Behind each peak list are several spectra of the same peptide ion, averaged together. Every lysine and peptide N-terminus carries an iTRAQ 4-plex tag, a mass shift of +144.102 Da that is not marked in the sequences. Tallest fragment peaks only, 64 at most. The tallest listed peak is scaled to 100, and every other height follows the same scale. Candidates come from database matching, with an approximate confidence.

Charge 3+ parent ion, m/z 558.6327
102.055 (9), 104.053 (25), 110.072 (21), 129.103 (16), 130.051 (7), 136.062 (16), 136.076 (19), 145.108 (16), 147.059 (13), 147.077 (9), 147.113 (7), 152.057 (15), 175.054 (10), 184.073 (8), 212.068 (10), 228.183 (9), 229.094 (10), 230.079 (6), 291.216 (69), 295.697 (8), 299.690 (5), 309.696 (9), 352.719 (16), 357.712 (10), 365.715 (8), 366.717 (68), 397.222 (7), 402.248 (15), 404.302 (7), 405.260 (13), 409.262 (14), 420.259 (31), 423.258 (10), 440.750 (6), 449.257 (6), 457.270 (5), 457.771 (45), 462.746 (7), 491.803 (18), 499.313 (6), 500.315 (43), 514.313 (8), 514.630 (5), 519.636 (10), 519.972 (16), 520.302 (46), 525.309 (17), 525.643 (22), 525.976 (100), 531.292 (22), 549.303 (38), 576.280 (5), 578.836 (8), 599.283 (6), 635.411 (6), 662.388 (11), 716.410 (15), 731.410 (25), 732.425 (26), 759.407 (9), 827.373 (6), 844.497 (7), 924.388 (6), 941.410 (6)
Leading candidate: KNSNIS[Phospho]IEEK, 0.99
PTMs: phosphorylation on S6
Formula: C60[13C]9H121N17[15N]3O25P
Theoretical neutral mass: 1672.8762 Da
Order taken from the database: K1-S3
Fragment ions: y1 = 291.216, y2 = 420.259, y3 = 549.303, y4 = 662.388, b3++ = 309.696, b4 = 732.425, b4++ = 366.717, b5++ = 423.258, y2-H2O = 402.248, y3-H2O = 531.292, y5-H3PO4 = 731.410, y6-H3PO4 = 844.497, b4-H2O++ = 357.712, b6-H3PO4++ = 457.771, b8-H3PO4++ = 578.836, parent-H3PO4+++ = 525.976, E immonium = 102.055, cleaved tag = 145.108

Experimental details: Organism: Plasmodium falciparum. Tandem mass spectra were obtained by HCD.